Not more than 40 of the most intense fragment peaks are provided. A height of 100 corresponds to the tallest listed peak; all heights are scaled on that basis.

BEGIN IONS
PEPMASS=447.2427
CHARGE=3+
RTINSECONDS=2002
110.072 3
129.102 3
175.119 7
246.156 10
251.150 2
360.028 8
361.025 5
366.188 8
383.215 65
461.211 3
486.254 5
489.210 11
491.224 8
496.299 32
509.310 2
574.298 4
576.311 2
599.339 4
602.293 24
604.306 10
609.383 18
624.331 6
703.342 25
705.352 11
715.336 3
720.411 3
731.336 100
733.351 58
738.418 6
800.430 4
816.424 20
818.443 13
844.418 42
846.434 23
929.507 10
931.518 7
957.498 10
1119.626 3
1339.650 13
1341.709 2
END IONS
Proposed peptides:
1. YINQDPIHALR (prob. 65%)
Fragment matches: 175.12 -> y1 | 496.30 -> y4 | 609.38 -> y5 | 731.34 -> b6 | 844.42 -> b7 | 931.52 -> y8-H2O | 574.30 -> b10-H2O^2 | 703.34 -> a6 | 816.42 -> a7 | 110.07 -> imm. H

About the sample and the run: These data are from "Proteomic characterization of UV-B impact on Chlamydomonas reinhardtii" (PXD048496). The material is from Chlamydomonas reinhardtii. Recorded for this sample: material: cells, membrane-enriched pellet; treatment: UV-B; time: 16 h; medium: High Salt Medium. Protease for the digest: trypsin. MS used: Q Exactive HF.